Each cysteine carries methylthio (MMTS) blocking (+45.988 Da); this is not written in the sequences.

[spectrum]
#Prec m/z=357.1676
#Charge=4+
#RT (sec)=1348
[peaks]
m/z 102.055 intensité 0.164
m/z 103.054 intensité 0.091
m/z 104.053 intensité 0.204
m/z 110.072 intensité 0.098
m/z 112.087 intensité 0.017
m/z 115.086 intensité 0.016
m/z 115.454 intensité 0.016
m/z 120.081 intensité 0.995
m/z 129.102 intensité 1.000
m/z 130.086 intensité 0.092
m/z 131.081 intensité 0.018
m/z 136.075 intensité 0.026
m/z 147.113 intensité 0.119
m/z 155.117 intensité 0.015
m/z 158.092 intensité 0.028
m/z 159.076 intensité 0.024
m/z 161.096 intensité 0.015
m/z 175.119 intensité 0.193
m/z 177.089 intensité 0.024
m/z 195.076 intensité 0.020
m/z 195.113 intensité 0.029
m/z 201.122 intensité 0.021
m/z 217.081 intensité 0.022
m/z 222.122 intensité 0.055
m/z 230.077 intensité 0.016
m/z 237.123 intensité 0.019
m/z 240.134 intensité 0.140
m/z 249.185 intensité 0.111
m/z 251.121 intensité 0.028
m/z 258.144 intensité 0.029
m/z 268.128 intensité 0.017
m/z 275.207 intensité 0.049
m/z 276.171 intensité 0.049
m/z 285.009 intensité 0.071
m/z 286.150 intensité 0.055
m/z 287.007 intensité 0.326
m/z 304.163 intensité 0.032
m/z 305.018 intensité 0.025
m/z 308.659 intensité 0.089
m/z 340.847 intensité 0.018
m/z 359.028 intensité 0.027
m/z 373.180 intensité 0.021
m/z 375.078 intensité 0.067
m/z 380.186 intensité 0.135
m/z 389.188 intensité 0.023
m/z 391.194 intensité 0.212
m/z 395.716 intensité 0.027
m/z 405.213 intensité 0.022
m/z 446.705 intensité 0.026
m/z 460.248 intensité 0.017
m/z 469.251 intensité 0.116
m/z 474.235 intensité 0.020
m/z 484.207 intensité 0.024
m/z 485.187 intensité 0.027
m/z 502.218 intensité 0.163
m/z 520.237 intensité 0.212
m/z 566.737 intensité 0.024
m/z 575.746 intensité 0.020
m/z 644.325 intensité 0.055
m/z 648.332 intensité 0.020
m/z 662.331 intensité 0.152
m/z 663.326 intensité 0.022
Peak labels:
175.119	y1 +R
304.163	y2 +Q(+0.98)
391.194	y3 +S
520.237	y4 +E
648.332	y5 +K
389.188	y6(2+) +E
446.705	y7(2+) +D
575.746	y9(2+) +EE
276.171	b2 +FK
405.213	b3 +E
158.092	y1-NH3
286.150	y2-H2O
373.180	y3-H2O
380.186	y6-H2O(2+)
566.737	y9-H2O(2+)
502.218	KEED internal
102.055	imm E
112.087	imm R-NH3
120.081	imm F
Possible sequences: {"FKEEDEKESQ(+0.98)R": "99%"}
PTMs: deamidation on Q10
Chemical formula: C59H92N16O25
Theoretical neutral mass: 1424.6420 Da
Intensity explained: 42%
Bond coverage: 9 of 10
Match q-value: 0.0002
Measured neutral mass: 1424.641 Da
Residues the ladder does not order: F1-K2

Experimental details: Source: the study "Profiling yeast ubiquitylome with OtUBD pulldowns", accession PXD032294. Organism(s): Saccharomyces cerevisiae. Experimental condition: material: whole cell lysate, affinity pulldown eluate; medium: YPD; time: mid-exponential phase. The proteins had been digested by trypsin. Instrument of acquisition: Q Exactive.